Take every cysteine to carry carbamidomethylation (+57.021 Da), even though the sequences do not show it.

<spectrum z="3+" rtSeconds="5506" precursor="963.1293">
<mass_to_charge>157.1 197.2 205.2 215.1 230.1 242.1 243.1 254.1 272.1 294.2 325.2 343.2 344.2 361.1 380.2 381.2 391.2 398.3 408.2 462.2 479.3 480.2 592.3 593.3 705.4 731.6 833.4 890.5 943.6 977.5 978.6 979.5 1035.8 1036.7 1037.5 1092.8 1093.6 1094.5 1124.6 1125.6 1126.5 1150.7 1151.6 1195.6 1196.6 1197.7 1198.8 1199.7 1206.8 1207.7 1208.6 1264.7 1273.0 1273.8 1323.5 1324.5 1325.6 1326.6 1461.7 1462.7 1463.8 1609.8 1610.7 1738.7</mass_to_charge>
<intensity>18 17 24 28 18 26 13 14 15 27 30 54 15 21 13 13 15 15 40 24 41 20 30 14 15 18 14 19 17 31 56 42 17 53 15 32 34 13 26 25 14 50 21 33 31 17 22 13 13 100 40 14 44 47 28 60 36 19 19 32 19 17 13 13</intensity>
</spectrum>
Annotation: nothing assigned
What it could be: no confident match
Neutral mass: 2886.366 Da

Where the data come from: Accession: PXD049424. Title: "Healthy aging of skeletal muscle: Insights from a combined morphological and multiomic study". The material is from Homo sapiens. Experimental condition: material: skeletal muscle biopsy; clinical group: healthy (no neuromuscular disorder); extract: whole tissue protein lysate, tryptic digest. Proteins were digested with trypsin. Data were collected with HCD fragmentation on Orbitrap Fusion Lumos. Low-resolution MS/MS; allow 0.5 m/z on fragment masses.